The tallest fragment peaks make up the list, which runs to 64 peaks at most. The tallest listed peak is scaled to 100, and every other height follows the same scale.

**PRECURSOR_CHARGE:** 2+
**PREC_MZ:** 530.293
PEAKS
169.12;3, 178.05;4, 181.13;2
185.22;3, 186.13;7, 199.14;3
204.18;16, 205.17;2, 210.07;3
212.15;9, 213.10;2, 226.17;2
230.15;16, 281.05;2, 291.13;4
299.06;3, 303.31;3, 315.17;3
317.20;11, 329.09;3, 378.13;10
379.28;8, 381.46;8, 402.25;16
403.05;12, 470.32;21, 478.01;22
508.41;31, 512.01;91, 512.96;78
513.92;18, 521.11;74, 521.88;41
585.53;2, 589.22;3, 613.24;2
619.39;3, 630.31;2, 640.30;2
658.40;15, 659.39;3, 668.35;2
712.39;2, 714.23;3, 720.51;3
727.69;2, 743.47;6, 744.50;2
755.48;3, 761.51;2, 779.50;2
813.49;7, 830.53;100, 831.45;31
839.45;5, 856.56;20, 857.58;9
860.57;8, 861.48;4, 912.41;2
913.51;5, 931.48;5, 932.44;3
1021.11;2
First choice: TKD(cam)NNLLGK
Probability correct: 0.90
Next best: n/a
Formula: C44H78N14O16 | Calculated monoisotopic mass: 1058.5720 Da | Share of listed intensity explained: 45% | Bonds covered: 6 of 8 | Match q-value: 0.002 | Observed mass: 1058.571 Da | Residues whose order the peaks leave open: T1-K2
Peak labels: {"y2-H2O": 186.13, "y2": 204.18, "b2-H2O": 212.15, "b2": 230.15, "y3": 317.20, "b3": 402.25, "precursor-H2O^2+": 521.11, "b5-NH3": 613.24, "b5": 630.31, "y6": 658.40, "y6 M+1": 659.39, "b6": 743.47, "b6 M+1": 744.50, "y7-NH3": 813.49, "y7": 830.53, "y7 M+1": 831.45, "b7-NH3": 839.45, "b7": 856.56, "b7 M+1": 857.58, "b8": 913.51}

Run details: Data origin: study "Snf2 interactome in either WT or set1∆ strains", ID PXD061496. The sample was taken from Saccharomyces cerevisiae. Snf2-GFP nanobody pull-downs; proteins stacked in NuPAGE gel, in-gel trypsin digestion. enzyme=trypsin. These spectra were measured on Orbitrap Fusion. Fragment masses are of low resolution, good to about 0.5 m/z.